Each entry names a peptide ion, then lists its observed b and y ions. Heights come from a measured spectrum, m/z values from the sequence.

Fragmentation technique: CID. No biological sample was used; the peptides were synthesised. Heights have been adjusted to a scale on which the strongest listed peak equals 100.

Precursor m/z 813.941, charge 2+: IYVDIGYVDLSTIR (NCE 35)
> 1023.547 100.0 y9
> 675.867 69.4 y12(2+)
> 966.525 33.9 y8
> 803.462 29.2 y7
> 1251.658 28.0 y11
> 704.394 23.5 y6
> 1136.631 20.2 y10
> 491.250 19.5 b4
> 604.334 14.3 b5
> 476.283 13.0 y4
> 1350.726 11.7 y12
> 661.356 10.6 b6
> 923.487 10.4 b8
> 757.398 9.8 y13(2+)
> 589.367 9.2 y5
> 1151.598 8.4 b10
> 277.155 8.1 b2
> 1038.514 6.5 b9
> 389.251 5.8 y3
> 1238.630 5.2 b11
> 824.419 4.7 b7
> 1452.762 2.6 b13
> 626.333 2.6 y11(2+)
> 568.819 2.2 y10(2+)
> 376.223 1.8 b3
> 288.203 1.7 y2
> 483.766 0.9 y8(2+)
> 1339.678 0.8 b12
> 402.235 0.5 y7(2+)
> 512.277 0.4 y9(2+)

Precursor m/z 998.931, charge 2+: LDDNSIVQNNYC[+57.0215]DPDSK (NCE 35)
> 1339.558 100.0 y11
> 1240.490 74.4 y10
> 1112.431 63.0 y9
> 446.225 59.1 y4
> 1113.517 46.4 b10
> 1551.638 41.8 b13
> 721.282 33.6 y6
> 885.431 32.5 b8
> 884.345 29.1 y7
> 561.251 21.8 y5
> 1452.642 12.9 y12
> 658.304 12.7 b6
> 757.373 11.3 b7
> 1276.580 10.4 b11
> 1436.611 9.5 b12
> 1763.718 8.9 b15
> 1539.674 8.0 y13
> 827.362 6.8 y14(2+)
> 545.220 6.5 b5
> 458.188 4.7 b4
> 349.172 3.1 y3
> 942.389 1.8 y16(2+)
> 770.341 1.7 y13(2+)
> 1850.750 1.3 b16
> 344.145 1.2 b3
> 726.825 0.9 y12(2+)
> 670.283 0.7 y11(2+)
> 1653.717 0.7 y14
> 1648.691 0.2 b14
> 1883.771 0.1 y16
> 1768.744 0.1 y15

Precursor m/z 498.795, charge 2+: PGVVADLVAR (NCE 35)
> 644.373 100.0 y6
> 743.441 89.3 y7
> 254.150 53.3 b3
> 573.336 43.3 y5
> 353.218 31.5 b4
> 458.309 26.3 y4
> 424.255 23.2 b5
> 899.531 22.0 y9
> 842.509 19.1 y8
> 155.081 18.6 b2
> 539.282 18.2 b6
> 345.224 10.1 y3
> 246.156 6.6 y2
> 751.435 5.9 b8
> 652.366 4.9 b7
> 822.472 4.0 b9
> 175.119 2.5 y1
> 421.758 2.0 y8(2+)
> 372.224 0.3 y7(2+)
> 450.269 0.3 y9(2+)

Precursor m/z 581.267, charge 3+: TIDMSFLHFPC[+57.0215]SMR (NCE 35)
> 764.331 100.0 y12(2+)
> 553.222 8.5 y4
> 467.705 7.0 y7(2+)
> 641.297 6.5 y10(2+)
> 706.817 5.8 y11(2+)
> 215.139 5.2 b2
> 597.781 2.4 y9(2+)
> 277.115 2.4 y4(2+)
> 330.166 1.7 b3
> 650.275 1.3 y5
> 524.247 1.2 y8(2+)
> 934.402 1.2 y7
> 461.206 1.1 b4
> 595.289 0.9 b10(2+)
> 548.238 0.9 b5
> 399.175 0.8 y6(2+)
> 473.229 0.8 b8(2+)
> 797.343 0.6 y6
> 325.641 0.5 y5(2+)
> 945.450 0.4 b8
> 808.391 0.4 b7
> 175.119 0.3 y1
> 784.341 0.3 b13(2+)
> 695.307 0.3 b6
> 197.099 0.2 y3(2+)
> 675.305 0.2 b11(2+)
> 393.191 0.1 y3
> 306.159 0.1 y2
> 1092.518 0.1 b9
> 1047.486 0.1 y8

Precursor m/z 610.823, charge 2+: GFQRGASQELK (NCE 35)
> 961.449 100.0 b9
> 1074.533 47.2 b10
> 260.197 23.1 y2
> 832.406 16.5 b8
> 489.257 12.3 b4
> 481.228 11.2 b9(2+)
> 732.389 11.0 y7
> 617.315 9.7 b6
> 704.347 7.6 b7
> 508.778 5.6 y9(2+)
> 604.330 4.2 y5
> 537.770 4.0 b10(2+)
> 389.239 2.9 y3
> 546.278 2.6 b5
> 416.707 2.3 b8(2+)
> 888.490 2.3 y8
> 517.298 2.3 y4
> 582.312 2.0 y10(2+)
> 675.367 1.8 y6
> 1016.548 1.2 y9
> 444.749 1.1 y8(2+)
> 205.097 0.9 b2
> 352.677 0.9 b7(2+)
> 333.156 0.7 b3
> 309.161 0.4 b6(2+)
> 338.187 0.1 y6(2+)

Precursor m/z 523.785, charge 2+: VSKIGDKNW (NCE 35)
> 619.283 100.0 y5
> 430.735 91.9 y7(2+)
> 732.367 76.4 y6
> 474.251 62.5 y8(2+)
> 428.287 58.8 b4
> 421.740 36.2 b8(2+)
> 860.462 26.9 y7
> 728.430 26.0 b7
> 600.335 26.0 b6
> 447.235 23.8 y3
> 315.203 20.6 b3
> 319.140 19.9 y2
> 205.097 19.3 y1
> 842.473 17.5 b8
> 562.262 11.1 y4
> 947.495 9.0 y8
> 485.308 8.7 b5
> 187.108 4.8 b2
> 364.719 3.8 b7(2+)
> 243.158 2.0 b5(2+)
> 366.687 1.5 y6(2+)
> 310.145 0.1 y5(2+)

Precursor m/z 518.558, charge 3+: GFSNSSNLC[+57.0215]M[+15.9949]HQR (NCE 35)
> 631.772 100.0 y10(2+)
> 205.097 85.7 b2
> 574.750 80.3 y9(2+)
> 531.234 60.9 y8(2+)
> 493.204 29.5 b5
> 292.129 23.6 b3
> 374.155 13.0 y5(2+)
> 430.697 12.3 y6(2+)
> 487.718 11.1 y7(2+)
> 406.172 8.3 b4
> 303.178 8.1 y2
> 587.272 4.0 y4
> 747.302 4.0 y5
> 294.140 3.1 y4(2+)
> 175.119 2.8 y1
> 580.236 2.5 b6
> 807.363 1.9 b8
> 690.277 1.7 b12(2+)
> 626.248 0.8 b11(2+)
> 860.387 0.7 y6
> 974.430 0.2 y7
> 1061.462 0.1 y8
> 1114.429 0.1 b10
> 1148.494 0.1 y9
> 967.394 0.1 b9

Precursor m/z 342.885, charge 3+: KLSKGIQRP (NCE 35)
> 449.777 100.0 y8(2+)
> 393.235 35.9 y7(2+)
> 400.230 11.0 y3
> 570.336 5.6 y5
> 457.313 5.4 b4
> 349.719 2.5 y6(2+)
> 257.161 2.1 y4(2+)
> 285.672 1.9 y5(2+)
> 272.172 1.7 y2
> 314.213 1.7 b6(2+)
> 116.071 1.2 y1
> 329.218 1.2 b3
> 513.314 1.0 y4
> 378.242 0.9 b7(2+)
> 200.619 0.9 y3(2+)
> 242.186 0.8 b2
> 627.419 0.8 b6
> 229.160 0.7 b4(2+)
> 698.431 0.3 y6